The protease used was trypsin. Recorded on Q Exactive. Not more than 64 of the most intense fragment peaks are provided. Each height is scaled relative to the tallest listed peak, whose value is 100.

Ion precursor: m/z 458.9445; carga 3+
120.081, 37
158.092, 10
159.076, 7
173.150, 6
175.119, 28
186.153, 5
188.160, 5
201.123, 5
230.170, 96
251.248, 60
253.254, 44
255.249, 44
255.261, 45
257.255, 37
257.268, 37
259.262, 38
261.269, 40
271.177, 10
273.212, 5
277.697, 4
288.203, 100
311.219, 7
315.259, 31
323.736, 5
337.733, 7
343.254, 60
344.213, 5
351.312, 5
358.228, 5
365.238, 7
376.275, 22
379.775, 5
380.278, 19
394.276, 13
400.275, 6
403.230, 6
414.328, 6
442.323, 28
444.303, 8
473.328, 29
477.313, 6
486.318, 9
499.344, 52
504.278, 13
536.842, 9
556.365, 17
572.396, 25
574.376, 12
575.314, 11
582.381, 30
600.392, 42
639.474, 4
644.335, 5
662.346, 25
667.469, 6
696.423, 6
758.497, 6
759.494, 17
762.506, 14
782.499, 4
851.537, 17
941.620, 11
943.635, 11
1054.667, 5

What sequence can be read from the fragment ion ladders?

Precursor m/z = 458.9445, charge = 3+, neutral mass = 1373.812 Da.

Take water plus a proton (19.018) as the start and read the y series from the C-terminus:
y1 175.119: +156.101 = R
y2 288.203: +113.084 = L/I
y3 403.230: +115.027 = D
y4 504.278: +101.048 = T
y5 575.314: +71.036 = A
y6 662.346: +87.032 = S
The gap from the last y ion to the whole peptide (MH+) is 712.47, which corresponds to residues not identified by this step

b ladder, starting at 1.007 for a proton, read from the N-terminus:
b1 343.254: +342.247 = L/I with the terminal +229.16
b2 442.323: +99.069 = V
b3 499.344: +57.021 = G
b4 600.392: +101.048 = T

b 600.392 plus y 662.346 differs from the neutral mass plus two protons by 113.09 = L/I

The matching sequence is [TMT6plex]-LVGTLSATDLR, which has a calculated mass of 1373.808 Da. The ladders do not distinguish L from I.

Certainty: 99%
Peaks accounted for: 175.119 y1, 288.203 y2, 403.230 y3, 504.278 y4, 575.314 y5, 662.346 y6, 343.254 b1, 442.323 b2, 499.344 b3, 600.392 b4, 158.092 y1-NH3, 271.177 y2-NH3, 644.335 y6-H2O, 582.381 b4-H2O, 782.499 b6-H2O, 315.259 a1, 414.328 a2, 572.396 a4, 230.170 tag ion